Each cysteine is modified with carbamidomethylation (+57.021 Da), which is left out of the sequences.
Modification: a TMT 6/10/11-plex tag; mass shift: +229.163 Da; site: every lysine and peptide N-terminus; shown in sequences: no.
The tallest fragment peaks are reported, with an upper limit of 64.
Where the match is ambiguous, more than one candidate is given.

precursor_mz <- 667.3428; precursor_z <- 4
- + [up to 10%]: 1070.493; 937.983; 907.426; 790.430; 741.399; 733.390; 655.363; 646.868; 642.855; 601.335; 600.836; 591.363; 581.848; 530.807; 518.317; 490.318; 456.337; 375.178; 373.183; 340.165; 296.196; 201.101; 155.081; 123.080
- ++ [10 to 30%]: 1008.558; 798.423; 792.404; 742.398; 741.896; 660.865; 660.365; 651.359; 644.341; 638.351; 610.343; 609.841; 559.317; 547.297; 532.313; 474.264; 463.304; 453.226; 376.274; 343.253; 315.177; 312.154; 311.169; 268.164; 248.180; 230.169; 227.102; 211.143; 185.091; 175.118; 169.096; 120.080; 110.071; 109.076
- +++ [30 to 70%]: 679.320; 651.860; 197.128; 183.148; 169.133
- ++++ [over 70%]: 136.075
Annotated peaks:
immonium F: 120.080
immonium Y: 136.075
y1: 175.118
tag ion: 230.169
y5++: 340.165
y3: 453.226
b6++: 474.264
b7++: 530.807
b8++: 559.317
b9-H2O++: 600.836
b9-H2O++ M+1: 601.335
b9++: 609.841
b9++ M+1: 610.343
b10-H2O++: 651.359
b10-H2O++ M+1: 651.860
b10++: 660.365
b10++ M+1: 660.865
y5: 679.320
b11++: 741.896
b11++ M+1: 742.398
y6: 792.404
y7: 907.426
y8: 1070.493
Peptide call: RFQAQSLGTTYIYDIPEMFR picked at isotope +1
ID confidence: confident, 99%
Mods: only the fixed ones; Formula: C119[13C]4H186N29[15N]O34S; Backbone bonds with an ion: 12 of 19; Protein's organism: Mus musculus

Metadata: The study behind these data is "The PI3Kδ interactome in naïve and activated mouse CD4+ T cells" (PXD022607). organism=Mus musculus. Recorded for this sample: material: CD4+ T cell blasts; extract: streptavidin affinity purification; mixed: p110δ-AviTag vs control pull-down, unstimulated vs TCR-stimulated. The sample was digested using trypsin. Acquisition details: instrument Q Exactive Plus, fragmentation HCD.